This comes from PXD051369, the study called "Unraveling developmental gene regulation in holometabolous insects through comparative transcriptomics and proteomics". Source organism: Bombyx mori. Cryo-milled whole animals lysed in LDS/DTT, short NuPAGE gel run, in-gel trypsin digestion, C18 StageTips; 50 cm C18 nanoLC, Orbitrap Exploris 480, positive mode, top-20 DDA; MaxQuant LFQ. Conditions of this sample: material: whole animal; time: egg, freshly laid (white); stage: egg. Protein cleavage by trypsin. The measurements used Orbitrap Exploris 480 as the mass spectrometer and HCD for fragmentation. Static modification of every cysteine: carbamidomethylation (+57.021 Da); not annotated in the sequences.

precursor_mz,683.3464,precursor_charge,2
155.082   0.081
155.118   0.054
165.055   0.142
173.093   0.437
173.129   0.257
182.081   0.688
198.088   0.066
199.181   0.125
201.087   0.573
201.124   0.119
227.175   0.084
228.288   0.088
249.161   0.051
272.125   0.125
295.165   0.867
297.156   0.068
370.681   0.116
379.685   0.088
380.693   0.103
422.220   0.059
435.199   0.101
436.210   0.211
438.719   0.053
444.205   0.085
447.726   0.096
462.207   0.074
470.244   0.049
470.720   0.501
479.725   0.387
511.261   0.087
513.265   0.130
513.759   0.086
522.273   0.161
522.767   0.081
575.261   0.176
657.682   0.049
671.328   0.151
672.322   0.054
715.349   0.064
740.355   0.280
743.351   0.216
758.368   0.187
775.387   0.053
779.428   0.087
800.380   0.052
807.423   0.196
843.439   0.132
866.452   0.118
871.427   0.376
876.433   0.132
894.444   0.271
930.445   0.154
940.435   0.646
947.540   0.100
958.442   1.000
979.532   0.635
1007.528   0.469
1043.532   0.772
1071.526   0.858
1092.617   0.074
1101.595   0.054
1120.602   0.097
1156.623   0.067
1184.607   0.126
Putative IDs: {"AEAM[Oxidation]RPAQSILY": "almost certain, 99%"}
Error: +1.8 ppm; Bonds covered: 9 of 11; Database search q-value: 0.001; Neutral mass: 1364.678 Da; Termini: one end was not made by the enzyme
Fragment assignments:
y1+ 182.081
y2+ 295.165
y8+ 947.540
b2+ 201.087
b3+ 272.125
b5+ 575.261
b7+ 743.351
b8++ 436.210
b9+ 958.442
b9++ 479.725
b10+ 1071.526
b11+ 1184.607
b5-CH4SO+ 511.261
b9-CH4SO+ 894.444
b9-H2O+ 940.435
b9-H2O++ 470.720
b10-CH4SO+ 1007.528
a2+ 173.093
a9+ 930.445
a10+ 1043.532
a11+ 1156.623
int. SI-CO 173.129
int. IL-CO 199.181
int. SI 201.124
int. IL 227.175
int. PAQ 297.156